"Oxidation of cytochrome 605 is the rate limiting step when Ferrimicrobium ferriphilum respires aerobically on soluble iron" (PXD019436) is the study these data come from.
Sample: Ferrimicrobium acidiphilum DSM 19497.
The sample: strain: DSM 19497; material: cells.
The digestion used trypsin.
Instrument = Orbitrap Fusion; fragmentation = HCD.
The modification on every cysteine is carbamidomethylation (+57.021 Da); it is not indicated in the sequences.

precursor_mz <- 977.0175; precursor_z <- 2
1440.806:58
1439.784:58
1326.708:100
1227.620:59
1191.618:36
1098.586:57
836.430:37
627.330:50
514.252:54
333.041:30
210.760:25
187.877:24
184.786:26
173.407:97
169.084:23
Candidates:
1) DLADVIVETSALSVHDLR, probability 60%
Observed mass: 1952.020 Da
Matched peaks:
y12 1326.708
y11 1227.620
y13 1439.784
y10 1098.586
b5 514.252
b6 627.330